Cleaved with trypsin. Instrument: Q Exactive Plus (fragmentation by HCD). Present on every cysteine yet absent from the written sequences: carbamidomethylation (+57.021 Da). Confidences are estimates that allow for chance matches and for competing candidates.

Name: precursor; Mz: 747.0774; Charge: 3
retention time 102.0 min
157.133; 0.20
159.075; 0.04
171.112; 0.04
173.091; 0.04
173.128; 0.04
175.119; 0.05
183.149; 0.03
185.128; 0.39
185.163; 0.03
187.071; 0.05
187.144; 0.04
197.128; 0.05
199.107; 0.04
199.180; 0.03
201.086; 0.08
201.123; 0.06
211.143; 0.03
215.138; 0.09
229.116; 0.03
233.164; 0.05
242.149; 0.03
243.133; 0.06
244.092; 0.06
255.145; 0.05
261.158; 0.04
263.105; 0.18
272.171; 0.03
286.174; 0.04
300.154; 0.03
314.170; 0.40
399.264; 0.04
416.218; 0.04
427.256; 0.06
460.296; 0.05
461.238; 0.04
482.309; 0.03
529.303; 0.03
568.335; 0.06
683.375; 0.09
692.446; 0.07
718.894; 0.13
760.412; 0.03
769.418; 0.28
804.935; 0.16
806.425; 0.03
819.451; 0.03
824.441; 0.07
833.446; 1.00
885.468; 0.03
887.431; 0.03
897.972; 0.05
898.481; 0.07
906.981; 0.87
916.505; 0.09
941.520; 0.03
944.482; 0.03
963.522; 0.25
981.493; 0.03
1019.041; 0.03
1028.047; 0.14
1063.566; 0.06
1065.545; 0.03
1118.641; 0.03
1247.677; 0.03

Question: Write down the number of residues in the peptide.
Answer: It has 21 residues.

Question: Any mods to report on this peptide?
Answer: Yes; deamidation on Q3.

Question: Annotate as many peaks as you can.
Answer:
- a(2), 157.133
- AT internal, 173.091
- y(1), 175.119
- PL-CO internal, 183.149
- b(2), 185.128
- AQ[+0.9840] internal, 201.086
- PL internal, 211.143
- Q[+0.9840]L-CO internal, 215.138
- LF-CO internal, 233.164
- Q[+0.9840]L internal, 243.133
- y(2)-NH3, 255.145
- LF internal, 261.158
- y(2), 272.171
- a(3), 286.174
- b(3), 314.170
- b(4), 427.256
- y(8) 2+, 460.296
- AQ[+0.9840]LF internal, 461.238
- y(4), 482.309
- y(10) 2+, 568.335
- y(12) 2+, 683.375
- y(6), 692.446
- y(13) 2+, 718.894
- y(14)-H2O 2+, 760.412
- y(14) 2+, 769.418
- y(15) 2+, 804.935
- y(16)-H2O 2+, 824.441
- y(16) 2+, 833.446
- y(17)-H2O 2+, 897.972
- y(17)-H2O 2+ isotope, 898.481
- y(17) 2+, 906.981
- y(18) 2+, 963.522
- y(19)-H2O 2+, 1019.041
- y(19) 2+, 1028.047
- y(20) 2+, 1063.566
- y(10)-NH3, 1118.641
- y(11)-NH3, 1247.677

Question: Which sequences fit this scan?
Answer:
#1 LAQ[+0.9840]LFGATATESEARPLPLPR 0.99